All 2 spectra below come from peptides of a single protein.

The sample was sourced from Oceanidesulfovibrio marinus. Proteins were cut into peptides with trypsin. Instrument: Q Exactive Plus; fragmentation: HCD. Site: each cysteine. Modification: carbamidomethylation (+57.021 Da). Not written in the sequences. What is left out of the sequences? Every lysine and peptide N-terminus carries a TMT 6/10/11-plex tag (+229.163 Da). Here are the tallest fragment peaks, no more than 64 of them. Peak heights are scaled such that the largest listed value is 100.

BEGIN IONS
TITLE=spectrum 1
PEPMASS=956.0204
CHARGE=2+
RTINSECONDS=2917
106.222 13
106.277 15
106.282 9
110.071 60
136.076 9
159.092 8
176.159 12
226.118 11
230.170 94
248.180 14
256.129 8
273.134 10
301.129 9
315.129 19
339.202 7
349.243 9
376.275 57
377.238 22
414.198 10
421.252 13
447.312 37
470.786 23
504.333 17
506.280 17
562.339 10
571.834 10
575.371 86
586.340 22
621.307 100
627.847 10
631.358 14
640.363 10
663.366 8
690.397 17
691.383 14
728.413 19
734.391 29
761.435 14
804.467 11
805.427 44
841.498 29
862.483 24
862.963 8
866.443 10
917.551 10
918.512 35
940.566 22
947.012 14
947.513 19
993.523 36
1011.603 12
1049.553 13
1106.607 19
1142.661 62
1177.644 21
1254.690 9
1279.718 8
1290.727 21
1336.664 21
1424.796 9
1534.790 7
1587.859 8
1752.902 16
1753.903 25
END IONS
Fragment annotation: cleaved tag (230.170), internal-N(deam)AQ (315.129), a1 (349.243), y1 (376.275), b1 (377.238), y2 (504.333), b2 (506.280), y3 (575.371), b3 (621.307), y4 (690.397), b4 (734.391), y5 (761.435), b5 (805.427), y6 (862.483), b6 (918.512), prec-H2O²⁺ (947.012), prec-NH3²⁺ (947.513), y7 (993.523), b7 (1049.553), y8 (1106.607), y9 (1177.644), y10 (1290.727), b10 (1336.664), y12 (1534.790)
Sequence: FEDIAIMTAN(deam)AQK
Estimated confidence: 0.99
Alternatives: none

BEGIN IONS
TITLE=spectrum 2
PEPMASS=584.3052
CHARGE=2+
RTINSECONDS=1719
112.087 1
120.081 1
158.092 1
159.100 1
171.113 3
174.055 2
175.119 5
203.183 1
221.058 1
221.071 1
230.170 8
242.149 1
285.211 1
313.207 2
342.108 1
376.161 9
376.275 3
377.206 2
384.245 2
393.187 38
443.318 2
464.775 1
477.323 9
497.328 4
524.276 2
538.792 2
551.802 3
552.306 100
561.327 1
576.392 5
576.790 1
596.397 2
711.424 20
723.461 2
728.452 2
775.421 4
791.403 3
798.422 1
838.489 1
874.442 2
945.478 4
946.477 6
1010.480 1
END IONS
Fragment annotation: R-NH3 immonium (112.087), y1-NH3 (158.092), y1 (175.119), cleaved tag (230.170), y2-NH3 (376.161), b1 (377.206), b2-CH4SO (384.245), y2 (393.187), b3-CH4SO (497.328), prec-CH4SO²⁺ (552.306), b3 (561.327), b4-CH4SO (596.397), b5-CH4SO (711.424), b5 (775.421), y6 (791.403)
Sequence: M(ox)AIVDW(diox)R
Estimated confidence: 0.90
Alternatives: none

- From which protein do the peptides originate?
  Iron-containing alcohol dehydrogenase (DQK91_21595, A0A6P1Z9T4).

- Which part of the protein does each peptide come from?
  MAIVDWR (165-171), FEDIAIMTANAQK (357-369).

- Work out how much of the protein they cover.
  Coverage by residue: 20 of 393 (5%).